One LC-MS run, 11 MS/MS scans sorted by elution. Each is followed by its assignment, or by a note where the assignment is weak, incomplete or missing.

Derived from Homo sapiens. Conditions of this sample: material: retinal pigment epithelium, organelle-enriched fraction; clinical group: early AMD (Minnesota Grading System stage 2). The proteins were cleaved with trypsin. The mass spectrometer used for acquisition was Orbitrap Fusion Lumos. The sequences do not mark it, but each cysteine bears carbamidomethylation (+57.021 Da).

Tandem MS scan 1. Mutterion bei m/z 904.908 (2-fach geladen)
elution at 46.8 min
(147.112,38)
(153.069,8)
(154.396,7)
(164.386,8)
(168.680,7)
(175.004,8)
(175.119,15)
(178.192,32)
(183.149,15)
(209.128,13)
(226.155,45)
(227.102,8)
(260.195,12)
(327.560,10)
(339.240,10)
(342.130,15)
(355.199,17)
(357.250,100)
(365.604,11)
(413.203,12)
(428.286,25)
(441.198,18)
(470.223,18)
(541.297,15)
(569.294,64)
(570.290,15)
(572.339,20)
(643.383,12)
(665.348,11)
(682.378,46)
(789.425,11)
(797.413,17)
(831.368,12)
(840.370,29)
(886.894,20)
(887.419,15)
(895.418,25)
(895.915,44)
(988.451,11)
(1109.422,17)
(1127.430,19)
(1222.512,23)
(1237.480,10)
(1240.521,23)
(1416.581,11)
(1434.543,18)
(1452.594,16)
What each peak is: 147.112 = y1 | 209.128 = b2-NH3 | 226.155 = b2 | 227.102 = int. PE | 260.195 = y2 | 339.240 = y3-H2O | 342.130 = int. PED | 355.199 = b3 | 357.250 = y3 | 428.286 = y4 | 441.198 = int. PEDV | 470.223 = b4 | 541.297 = a5 | 569.294 = b5 | 572.339 = y6 | 643.383 = y7 | 665.348 = b6-NH3 | 682.378 = b6 | 895.915 = p-H2O(2+) | 988.451 = y10 | 1109.422 = y11-H2O | 1127.430 = y11 | 1222.512 = y12-H2O | 1237.480 = b11 | 1240.521 = y12 | 1434.543 = b14-H2O | 1452.594 = b14
Plausible peptides:
* KPEDVLDDDDAGSAPLK plus an aluminium ion in place of three protons (+23.958 Da), site not determined, 90%

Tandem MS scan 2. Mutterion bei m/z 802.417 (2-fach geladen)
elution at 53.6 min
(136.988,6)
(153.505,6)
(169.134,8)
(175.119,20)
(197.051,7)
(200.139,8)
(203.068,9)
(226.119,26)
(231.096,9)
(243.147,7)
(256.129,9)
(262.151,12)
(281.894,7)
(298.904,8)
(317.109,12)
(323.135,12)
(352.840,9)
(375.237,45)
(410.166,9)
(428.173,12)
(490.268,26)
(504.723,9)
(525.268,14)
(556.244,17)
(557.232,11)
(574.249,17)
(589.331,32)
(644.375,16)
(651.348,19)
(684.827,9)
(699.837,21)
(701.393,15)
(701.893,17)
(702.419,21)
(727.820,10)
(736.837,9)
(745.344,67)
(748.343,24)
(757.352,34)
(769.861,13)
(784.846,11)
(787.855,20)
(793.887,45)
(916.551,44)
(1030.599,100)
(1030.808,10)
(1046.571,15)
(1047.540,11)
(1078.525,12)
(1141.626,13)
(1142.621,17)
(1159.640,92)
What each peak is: 175.119 = y1 | 203.068 = b2 | 243.147 = int. NK | 262.151 = y2 | 317.109 = b3 | 375.237 = y3 | 428.173 = b4-NH3 | 490.268 = y4 | 556.244 = b5-H2O | 557.232 = b5-NH3 | 574.249 = b5 | 589.331 = y5 | 644.375 = y11(2+) | 701.393 = y12(2+) | 701.893 = y12(2+) isotope | 702.419 = y6 | 916.551 = y8 | 1030.599 = y9 | 1141.626 = y10-H2O | 1142.621 = y10-NH3 | 1159.640 = y10
Plausible peptides:
* SN[Deamidated]NKENITIVDISR, 95%

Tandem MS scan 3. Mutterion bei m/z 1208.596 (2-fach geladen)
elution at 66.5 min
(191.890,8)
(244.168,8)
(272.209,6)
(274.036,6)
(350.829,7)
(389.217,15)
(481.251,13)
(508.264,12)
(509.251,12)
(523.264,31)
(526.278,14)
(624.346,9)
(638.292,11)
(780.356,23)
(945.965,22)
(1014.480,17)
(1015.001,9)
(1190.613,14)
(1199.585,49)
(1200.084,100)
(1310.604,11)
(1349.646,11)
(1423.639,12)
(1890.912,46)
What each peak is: 389.217 = b3 | 508.264 = b4-H2O | 509.251 = b4-NH3 | 523.264 = y4 | 526.278 = b4 | 638.292 = y5 | 780.356 = y7 | 945.965 = y17(2+) | 1014.480 = y18(2+) | 1190.613 = b10-NH3 | 1199.585 = p-H2O(2+) | 1200.084 = p-NH3(2+) | 1310.604 = y12 | 1890.912 = y17
Plausible peptides:
* QLFHPEQLITGKEDAAN[Deamidated]NYAR, 90%

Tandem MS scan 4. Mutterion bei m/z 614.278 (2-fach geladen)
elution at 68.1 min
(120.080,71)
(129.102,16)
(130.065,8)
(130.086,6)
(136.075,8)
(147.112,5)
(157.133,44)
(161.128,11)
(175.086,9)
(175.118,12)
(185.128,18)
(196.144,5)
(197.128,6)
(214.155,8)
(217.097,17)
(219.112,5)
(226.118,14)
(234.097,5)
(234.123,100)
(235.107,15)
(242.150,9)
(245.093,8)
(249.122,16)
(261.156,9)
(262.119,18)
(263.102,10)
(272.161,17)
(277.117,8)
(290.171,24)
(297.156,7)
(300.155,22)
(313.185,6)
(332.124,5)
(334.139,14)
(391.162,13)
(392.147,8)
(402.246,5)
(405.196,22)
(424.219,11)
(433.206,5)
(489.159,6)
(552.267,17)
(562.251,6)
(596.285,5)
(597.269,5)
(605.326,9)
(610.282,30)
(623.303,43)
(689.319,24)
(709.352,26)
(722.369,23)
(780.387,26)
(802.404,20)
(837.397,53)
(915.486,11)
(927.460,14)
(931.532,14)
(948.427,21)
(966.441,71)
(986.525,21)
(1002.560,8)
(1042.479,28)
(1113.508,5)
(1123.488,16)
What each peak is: 120.080 = imm F | 129.102 = y1-H2O | 130.086 = y1-NH3 | 147.112 = y1 | 219.112 = int. AF | 234.123 = a2 | 235.107 = int. FD-CO | 245.093 = b2-NH3 | 249.122 = int. FE-CO | 262.119 = b2 | 263.102 = int. FD | 272.161 = y2-H2O | 277.117 = int. FE | 290.171 = y2 | 334.139 = int. AFD | 391.162 = b3 | 392.147 = int. FED | 405.196 = y3 | 433.206 = int. DVAF | 489.159 = b4-NH3 | 552.267 = y4 | 623.303 = y5 | 722.369 = y6 | 837.397 = y7 | 948.427 = y8-H2O | 966.441 = y8 | 1113.508 = y9
Plausible peptides:
* NFEDVAFDE[Methyl]K, 90%

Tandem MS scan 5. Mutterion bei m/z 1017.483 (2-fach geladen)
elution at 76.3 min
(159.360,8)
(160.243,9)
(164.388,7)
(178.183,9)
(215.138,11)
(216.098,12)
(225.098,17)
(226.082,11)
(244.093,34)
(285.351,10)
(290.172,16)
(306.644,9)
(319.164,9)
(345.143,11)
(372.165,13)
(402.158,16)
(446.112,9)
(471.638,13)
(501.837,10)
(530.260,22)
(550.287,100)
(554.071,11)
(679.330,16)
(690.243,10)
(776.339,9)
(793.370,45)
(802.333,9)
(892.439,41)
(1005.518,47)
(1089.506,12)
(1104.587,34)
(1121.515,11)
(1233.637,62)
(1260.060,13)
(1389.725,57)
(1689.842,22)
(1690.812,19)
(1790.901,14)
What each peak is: 216.098 = a2 | 226.082 = b2-H2O | 244.093 = b2 | 290.172 = y2 | 345.143 = b3 | 402.158 = b4 | 550.287 = y4 | 679.330 = y5 | 776.339 = y6-NH3 | 793.370 = y6 | 892.439 = y7 | 1005.518 = y8 | 1104.587 = y9 | 1233.637 = y10 | 1389.725 = y12 | 1689.842 = y16 | 1790.901 = y17
Plausible peptides:
* NETGGGEGVEVLVNEPYE[Methyl]K, 90%

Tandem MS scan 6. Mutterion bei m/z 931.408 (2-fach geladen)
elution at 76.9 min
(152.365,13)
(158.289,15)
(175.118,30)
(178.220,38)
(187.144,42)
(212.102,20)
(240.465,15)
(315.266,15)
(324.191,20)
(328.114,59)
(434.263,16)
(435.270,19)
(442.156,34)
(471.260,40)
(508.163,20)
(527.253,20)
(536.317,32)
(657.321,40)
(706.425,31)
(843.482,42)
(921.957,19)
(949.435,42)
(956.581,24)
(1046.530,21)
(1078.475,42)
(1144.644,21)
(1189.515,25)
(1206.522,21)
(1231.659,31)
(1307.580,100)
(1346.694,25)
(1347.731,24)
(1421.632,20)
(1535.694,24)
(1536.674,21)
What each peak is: none made
Plausible peptides: no confident match

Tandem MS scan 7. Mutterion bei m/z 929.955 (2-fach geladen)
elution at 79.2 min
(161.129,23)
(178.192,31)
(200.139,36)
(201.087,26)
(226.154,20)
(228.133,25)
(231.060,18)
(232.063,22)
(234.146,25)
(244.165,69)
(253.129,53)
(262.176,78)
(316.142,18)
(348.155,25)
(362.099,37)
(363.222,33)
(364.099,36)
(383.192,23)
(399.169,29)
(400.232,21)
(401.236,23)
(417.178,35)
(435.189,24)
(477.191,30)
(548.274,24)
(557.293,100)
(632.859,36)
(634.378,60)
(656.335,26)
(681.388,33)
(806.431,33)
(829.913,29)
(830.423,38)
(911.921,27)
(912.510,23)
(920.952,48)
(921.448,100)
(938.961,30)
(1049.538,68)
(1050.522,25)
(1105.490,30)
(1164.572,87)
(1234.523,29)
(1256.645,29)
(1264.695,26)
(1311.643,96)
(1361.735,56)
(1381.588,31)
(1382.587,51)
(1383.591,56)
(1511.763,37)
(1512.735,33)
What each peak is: none made
Plausible peptides: no reliable match

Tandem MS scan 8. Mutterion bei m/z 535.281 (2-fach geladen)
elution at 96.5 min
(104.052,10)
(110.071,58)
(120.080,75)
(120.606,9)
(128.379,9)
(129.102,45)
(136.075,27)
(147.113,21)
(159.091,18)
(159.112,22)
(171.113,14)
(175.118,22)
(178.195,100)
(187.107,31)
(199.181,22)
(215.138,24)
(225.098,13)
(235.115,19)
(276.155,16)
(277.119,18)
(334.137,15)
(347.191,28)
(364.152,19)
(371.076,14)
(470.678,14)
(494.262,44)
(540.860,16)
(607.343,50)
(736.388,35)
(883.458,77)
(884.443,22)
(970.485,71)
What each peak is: none made
Plausible peptides: no reliable match

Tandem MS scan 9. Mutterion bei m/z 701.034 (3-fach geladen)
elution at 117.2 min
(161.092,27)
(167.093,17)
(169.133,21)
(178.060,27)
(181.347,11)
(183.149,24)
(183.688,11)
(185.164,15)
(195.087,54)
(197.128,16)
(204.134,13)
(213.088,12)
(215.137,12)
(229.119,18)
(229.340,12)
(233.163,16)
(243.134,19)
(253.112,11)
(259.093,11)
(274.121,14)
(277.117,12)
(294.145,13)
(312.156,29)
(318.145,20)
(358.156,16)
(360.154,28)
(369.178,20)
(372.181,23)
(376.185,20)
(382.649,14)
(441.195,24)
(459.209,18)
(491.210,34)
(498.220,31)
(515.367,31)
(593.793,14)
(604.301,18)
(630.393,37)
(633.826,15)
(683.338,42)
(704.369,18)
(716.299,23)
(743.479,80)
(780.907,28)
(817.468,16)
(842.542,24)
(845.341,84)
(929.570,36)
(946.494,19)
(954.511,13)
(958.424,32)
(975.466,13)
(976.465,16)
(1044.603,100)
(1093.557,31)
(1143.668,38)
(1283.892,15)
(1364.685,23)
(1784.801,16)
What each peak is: 167.093 = a2 | 195.087 = b2 | 215.137 = int. EL-CO | 229.119 = int. LD | 243.134 = int. EL | 358.156 = b3 | 515.367 = y4 | 630.393 = y5 | 716.299 = b7 | 743.479 = y6 | 842.542 = y7 | 845.341 = b8 | 929.570 = y8 | 958.424 = b9 | 1044.603 = y9 | 1143.668 = y10
Plausible peptides:
* GHYTEGAELVDSVLDVVR[Methyl]K, 85%
* something else, 15%

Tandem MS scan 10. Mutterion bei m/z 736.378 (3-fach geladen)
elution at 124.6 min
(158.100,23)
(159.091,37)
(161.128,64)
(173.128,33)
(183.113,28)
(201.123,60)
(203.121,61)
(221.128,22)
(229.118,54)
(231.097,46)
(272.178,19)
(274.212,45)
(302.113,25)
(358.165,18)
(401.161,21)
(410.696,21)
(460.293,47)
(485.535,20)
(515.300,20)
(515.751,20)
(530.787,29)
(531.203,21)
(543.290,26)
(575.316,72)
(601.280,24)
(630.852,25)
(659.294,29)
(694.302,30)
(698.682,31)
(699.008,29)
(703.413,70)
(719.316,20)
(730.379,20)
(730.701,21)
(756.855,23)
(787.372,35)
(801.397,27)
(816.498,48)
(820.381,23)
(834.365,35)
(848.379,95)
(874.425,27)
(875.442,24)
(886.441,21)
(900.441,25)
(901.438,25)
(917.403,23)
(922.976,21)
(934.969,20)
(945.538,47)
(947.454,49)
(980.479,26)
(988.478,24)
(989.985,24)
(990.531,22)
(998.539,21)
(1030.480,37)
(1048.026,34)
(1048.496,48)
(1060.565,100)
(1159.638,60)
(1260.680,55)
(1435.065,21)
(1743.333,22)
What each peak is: none made
Plausible peptides: no peptide assigned

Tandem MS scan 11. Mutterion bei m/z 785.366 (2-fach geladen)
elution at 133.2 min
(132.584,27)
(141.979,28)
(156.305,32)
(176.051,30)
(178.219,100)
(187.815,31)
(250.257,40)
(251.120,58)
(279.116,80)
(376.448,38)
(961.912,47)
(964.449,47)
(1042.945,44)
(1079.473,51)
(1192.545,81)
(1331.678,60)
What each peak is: 251.120 = a2 | 279.116 = b2 | 964.449 = y8 | 1079.473 = y9 | 1192.545 = y10
Plausible peptides:
* MFVLDE[Methyl]ADEMLSR, 15%
* MFVLDEADE[Methyl]MLSR, 15%
* MFVLDEAD[Methyl]EMLSR, 10%
* something else, 60%